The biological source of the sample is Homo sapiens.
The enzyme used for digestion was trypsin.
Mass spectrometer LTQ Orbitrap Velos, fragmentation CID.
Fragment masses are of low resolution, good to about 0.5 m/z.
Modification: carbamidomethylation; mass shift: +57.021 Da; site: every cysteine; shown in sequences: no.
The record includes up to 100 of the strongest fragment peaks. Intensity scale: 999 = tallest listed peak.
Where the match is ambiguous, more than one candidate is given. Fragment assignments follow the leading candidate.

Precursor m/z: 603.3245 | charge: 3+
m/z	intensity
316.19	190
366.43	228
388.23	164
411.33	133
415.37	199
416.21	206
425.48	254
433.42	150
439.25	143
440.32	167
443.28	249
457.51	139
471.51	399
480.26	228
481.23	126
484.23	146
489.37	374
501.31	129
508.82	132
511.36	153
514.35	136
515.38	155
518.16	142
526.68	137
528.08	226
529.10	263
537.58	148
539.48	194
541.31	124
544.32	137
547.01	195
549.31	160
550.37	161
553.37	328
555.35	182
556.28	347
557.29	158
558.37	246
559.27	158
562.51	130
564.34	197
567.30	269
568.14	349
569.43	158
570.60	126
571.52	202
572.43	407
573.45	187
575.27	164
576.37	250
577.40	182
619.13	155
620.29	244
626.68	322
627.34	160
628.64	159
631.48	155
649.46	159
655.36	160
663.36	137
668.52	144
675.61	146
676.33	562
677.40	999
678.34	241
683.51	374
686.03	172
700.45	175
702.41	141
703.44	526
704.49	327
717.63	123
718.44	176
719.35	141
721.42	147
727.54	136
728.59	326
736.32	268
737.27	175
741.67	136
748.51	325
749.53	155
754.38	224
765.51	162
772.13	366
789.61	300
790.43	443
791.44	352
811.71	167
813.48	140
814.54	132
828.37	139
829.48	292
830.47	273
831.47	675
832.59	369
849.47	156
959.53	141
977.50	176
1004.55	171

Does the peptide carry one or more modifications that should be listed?
Yes, modified as follows: a SILAC label on K15.

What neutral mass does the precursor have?
It is 1806.952 Da, since (m/z − 1.00728) × 3 gives that value.

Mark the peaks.
425.48 [b8²⁺], 443.28 [y3], 480.26 [y7²⁺ or b9-H2O²⁺], 489.37 [b9²⁺], 550.37 [b5], 553.37 [b10²⁺], 556.28 [y4], 557.29 [y4+i], 626.68 [b11²⁺], 649.46 [b6], 683.51 [b12²⁺], 703.44 [y5], 736.32 [b7], 829.48 [b14²⁺], 831.47 [y6], 832.59 [y6+i], 849.47 [b8], 959.53 [y7], 977.50 [b9]

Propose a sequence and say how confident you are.
DPVHTVSLQQFIYEK(+4)
Reliability: 99%

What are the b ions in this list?
b5, b6, b7, b8, b9, b10, b11, b12 and b14.

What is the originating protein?
Importin-11 (IPO11, Q9UI26), residues 926 to 940.

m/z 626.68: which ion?
The ion observed at m/z 626.68 is b11²⁺. It represents the first 11 residues (DPVHTVSLQQF), charge 2+.